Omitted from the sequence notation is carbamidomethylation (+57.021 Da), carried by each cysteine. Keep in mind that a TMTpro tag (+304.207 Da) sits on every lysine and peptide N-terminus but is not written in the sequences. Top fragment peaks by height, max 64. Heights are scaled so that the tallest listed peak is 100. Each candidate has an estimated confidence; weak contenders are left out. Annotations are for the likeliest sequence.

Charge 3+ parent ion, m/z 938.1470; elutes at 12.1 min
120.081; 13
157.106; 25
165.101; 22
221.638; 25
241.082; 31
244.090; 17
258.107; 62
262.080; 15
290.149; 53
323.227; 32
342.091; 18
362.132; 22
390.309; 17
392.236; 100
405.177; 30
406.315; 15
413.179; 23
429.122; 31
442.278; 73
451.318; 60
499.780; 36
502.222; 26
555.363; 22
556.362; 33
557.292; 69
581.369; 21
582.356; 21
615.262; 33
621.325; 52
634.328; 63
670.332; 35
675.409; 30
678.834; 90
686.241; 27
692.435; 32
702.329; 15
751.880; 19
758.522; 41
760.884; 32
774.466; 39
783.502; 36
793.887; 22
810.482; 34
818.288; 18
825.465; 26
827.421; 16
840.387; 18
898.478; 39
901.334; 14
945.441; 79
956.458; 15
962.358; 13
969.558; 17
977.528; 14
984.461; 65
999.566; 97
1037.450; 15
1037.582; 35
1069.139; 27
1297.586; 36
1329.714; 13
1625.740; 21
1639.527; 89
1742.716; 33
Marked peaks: imm. F 120.081 | b1(2+) 221.638 | b4(2+) 392.236 | internal FQE 405.177 | b1 442.278 | y1 451.318 | b6(2+) 499.780 | b2 555.363 | b7(2+) 557.292 | y2 582.356 | b8(2+) 621.325 | b9-NH3(2+) 670.332 | b9(2+) 678.834 | y4 810.482 | b13(2+) 945.441
Sequence: HLLDQSDQDFQEELDLMK (secure, 99%)
Mass error: -1.9 ppm; Backbone bonds with an ion: 11 of 17; Source protein: Ras GTPase-activating-like protein IQGAP1 (IQGAP1, P46940); Cleavage: one end was not made by the enzyme

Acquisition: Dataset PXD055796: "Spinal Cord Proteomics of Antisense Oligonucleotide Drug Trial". Taxon: Homo sapiens. Sample conditions: run type: fraction series; material: spinal cord tissue; extract: high-pH reversed-phase peptide fraction; fraction: 56. Enzymatic digestion was performed using trypsin. Tandem mass spectra were obtained on Orbitrap Astral by means of HCD fragmentation.